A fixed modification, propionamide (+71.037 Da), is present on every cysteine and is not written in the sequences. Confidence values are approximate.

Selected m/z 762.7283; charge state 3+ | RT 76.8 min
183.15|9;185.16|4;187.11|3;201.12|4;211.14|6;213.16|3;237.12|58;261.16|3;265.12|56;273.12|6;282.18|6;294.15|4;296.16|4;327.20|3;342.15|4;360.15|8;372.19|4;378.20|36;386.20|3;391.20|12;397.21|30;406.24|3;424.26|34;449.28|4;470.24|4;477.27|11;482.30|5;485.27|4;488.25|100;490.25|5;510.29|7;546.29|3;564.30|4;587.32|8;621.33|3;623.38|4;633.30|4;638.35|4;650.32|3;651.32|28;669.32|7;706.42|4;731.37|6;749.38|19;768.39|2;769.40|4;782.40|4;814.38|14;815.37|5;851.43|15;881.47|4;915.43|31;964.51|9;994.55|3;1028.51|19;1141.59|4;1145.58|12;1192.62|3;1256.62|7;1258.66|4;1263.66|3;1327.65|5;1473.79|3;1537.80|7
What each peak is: 294.15 y2, 391.20 y3, 488.25 y4, 651.32 y5, 814.38 y6, 915.43 y7, 1028.51 y8, 1141.59 y9, 1256.62 y10, 1327.65 y11, 1537.80 y13, 769.40 y13 2+, 265.12 b2, 378.20 b3, 477.27 b4, 564.30 b5, 621.33 b6, 749.38 b7, 1145.58 b11, 1258.66 b12, 327.20 y3-CH4SO, 424.26 y4-CH4SO, 470.24 y4-H2O, 587.32 y5-CH4SO, 851.43 y7-CH4SO, 964.51 y8-CH4SO, 1192.62 y10-CH4SO, 1263.66 y11-CH4SO, 1473.79 y13-CH4SO, 546.29 b5-H2O, 731.37 b7-H2O, 237.12 a2, 449.28 a4, 183.15 PL-CO internal, 185.16 LV-CO internal, 187.11 VS internal, 211.14 PL internal, 213.16 LV internal, 273.12 SGQ internal, 282.18 PLA internal, 342.15 PPM[Oxidation] internal, 372.19 VSGQ internal, 397.21 PLAD internal, 510.29 PLADI internal, 623.38 PLADII internal
Plausible peptides:
  TYLVSGQPLADIITYYPPM[Oxidation]K - almost certain
Mods: oxidation on M19; Chemical formula: C107H164N22O31S; Explained intensity: 89%; Backbone bonds with an ion: 16 of 19; Taxon: Bos taurus; Order not shown by the fragments: T1-Y2, P8-L9, M19-K20

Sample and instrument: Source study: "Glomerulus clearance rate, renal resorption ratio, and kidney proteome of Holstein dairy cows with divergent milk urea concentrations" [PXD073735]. Species sampled: Bos taurus. Sample details: strain: German Holstein; material: kidney cortex and medulla; medium: total mixed ration, 15% crude protein. Proteolysis: trypsin. Mass spectrometer used: Q Exactive HF.